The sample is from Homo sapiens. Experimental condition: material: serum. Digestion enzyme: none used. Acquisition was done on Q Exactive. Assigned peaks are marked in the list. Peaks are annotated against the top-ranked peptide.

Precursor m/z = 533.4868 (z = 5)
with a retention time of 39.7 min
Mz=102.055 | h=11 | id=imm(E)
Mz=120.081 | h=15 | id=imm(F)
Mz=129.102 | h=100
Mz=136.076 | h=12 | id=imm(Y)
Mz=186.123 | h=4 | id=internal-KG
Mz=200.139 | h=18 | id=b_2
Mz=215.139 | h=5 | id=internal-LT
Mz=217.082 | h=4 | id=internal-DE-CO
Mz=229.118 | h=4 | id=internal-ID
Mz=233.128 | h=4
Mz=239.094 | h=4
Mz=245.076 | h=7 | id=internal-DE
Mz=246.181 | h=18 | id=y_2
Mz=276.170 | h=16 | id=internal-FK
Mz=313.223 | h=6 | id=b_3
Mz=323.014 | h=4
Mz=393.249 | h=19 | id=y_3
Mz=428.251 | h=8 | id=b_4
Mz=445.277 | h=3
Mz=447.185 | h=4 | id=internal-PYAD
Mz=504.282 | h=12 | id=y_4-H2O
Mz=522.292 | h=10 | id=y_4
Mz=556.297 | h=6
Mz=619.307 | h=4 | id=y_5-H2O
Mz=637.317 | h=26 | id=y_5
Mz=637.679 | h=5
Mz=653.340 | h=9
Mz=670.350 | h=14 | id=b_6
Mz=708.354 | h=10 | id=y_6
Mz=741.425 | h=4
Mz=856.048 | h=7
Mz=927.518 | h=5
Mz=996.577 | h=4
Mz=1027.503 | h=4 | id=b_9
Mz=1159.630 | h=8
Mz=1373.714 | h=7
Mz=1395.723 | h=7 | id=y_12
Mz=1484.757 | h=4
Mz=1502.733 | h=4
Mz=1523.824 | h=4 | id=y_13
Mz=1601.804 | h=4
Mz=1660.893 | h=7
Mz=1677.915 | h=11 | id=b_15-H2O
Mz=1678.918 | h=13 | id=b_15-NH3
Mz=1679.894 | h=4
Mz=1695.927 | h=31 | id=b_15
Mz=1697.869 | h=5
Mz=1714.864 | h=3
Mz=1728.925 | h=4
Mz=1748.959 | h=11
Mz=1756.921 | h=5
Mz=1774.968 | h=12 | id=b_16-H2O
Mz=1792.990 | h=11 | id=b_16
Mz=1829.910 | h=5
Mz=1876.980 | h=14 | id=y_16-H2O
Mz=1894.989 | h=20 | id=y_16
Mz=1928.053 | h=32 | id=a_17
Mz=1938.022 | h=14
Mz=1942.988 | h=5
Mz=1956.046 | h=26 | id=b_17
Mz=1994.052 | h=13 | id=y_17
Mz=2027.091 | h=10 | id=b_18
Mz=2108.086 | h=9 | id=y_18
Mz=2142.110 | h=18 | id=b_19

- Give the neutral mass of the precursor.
  A neutral mass of 2662.398 Da follows from (m/z − 1.00728) × 5.

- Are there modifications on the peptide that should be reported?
  No, none to report.

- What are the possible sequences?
  AKIDQNVEELKGRLTPYADEFKV
Confidence in the match: near certain, 99%

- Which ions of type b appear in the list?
  b2, b3, b4, b6, b9, b15, b16, b17, b18 and b19.

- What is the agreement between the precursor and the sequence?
  Computed m/z 533.4866, giving +0.4 ppm error.

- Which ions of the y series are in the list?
  y2, y3, y4, y5, y6, y12, y13, y16, y17 and y18.